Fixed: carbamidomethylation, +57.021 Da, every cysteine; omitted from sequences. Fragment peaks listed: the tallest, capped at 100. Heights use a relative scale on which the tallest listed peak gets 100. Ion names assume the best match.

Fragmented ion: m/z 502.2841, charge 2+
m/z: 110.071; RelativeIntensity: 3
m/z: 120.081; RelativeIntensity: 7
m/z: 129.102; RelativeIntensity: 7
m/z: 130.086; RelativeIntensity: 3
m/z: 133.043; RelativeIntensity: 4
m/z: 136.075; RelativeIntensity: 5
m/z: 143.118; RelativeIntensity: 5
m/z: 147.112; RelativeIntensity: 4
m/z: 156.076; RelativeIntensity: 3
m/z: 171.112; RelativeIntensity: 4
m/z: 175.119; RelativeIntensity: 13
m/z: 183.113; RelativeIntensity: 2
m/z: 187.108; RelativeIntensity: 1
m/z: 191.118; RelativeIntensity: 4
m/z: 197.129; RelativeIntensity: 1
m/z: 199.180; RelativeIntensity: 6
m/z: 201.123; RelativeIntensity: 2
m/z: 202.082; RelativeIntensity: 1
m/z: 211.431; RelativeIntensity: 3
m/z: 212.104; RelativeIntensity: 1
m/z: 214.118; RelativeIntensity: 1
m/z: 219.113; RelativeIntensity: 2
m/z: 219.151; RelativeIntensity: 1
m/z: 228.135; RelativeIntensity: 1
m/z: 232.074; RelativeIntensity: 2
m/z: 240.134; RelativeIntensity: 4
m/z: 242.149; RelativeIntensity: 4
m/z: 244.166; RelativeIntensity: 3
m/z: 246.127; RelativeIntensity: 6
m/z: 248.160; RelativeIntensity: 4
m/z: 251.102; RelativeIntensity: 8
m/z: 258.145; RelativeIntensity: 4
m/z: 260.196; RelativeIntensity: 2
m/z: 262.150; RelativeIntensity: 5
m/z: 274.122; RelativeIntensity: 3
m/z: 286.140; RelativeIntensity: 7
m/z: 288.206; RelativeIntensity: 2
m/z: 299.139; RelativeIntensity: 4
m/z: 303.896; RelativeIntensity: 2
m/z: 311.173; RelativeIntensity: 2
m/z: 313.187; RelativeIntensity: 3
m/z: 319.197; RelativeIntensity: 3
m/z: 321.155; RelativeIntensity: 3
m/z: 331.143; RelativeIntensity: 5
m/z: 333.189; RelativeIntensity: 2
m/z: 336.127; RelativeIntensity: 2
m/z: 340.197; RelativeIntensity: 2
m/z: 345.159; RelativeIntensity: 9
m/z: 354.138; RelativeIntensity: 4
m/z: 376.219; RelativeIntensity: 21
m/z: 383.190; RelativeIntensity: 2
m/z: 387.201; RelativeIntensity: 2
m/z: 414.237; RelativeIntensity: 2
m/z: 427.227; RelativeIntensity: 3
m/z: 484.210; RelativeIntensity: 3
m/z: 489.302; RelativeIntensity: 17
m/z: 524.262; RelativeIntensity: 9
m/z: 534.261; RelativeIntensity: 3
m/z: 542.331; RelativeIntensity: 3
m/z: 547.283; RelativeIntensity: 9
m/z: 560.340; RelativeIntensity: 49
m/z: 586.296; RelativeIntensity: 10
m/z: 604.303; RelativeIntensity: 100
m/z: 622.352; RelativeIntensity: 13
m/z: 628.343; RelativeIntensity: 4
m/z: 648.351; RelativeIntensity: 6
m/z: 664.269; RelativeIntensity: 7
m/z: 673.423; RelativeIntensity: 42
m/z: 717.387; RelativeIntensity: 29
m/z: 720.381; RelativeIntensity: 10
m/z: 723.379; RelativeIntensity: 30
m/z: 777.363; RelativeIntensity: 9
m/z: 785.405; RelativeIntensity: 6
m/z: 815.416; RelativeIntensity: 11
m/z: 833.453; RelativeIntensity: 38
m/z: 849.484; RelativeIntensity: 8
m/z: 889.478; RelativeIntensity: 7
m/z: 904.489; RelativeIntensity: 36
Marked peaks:
- y1, 147.112
- y2, 248.160
- y3, 319.197
- y4, 376.219
- y5, 489.302
- y6, 560.340
- y7, 673.423
- y8, 833.453
- y9, 904.489
- b2, 171.112
- b3, 331.143
- b6, 628.343
- y1-18, 129.102
- y1-17, 130.086
- y6-18, 542.331
- a2, 143.118
- ALG internal, 242.149
- ALGA internal, 313.187
- ACL internal, 345.159
- immonium C(cam), 133.043
Call: VACLALGATK (confidence 99%)
Mods: only the fixed ones; Chemical formula: C43H78N12O13S; Precursor error: +0.4 ppm; Intensity explained: 40%; Bonds covered: 9 of 9; Protein match: Uncharacterized protein (PPAR00522_LOCUS3193, A0A7S0UQX3); Position in protein: 57-66

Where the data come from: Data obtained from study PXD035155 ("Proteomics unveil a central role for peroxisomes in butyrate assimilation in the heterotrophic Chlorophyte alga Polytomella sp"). Material from Polytomella sp. SAG 198.80 was analysed. Sample details: strain: SAG 198.80; material: cells; medium: HAP medium with acetate (1 gC/L); time: exponential growth phase. The protease here was trypsin. Instrument for these spectra: Q Exactive HF.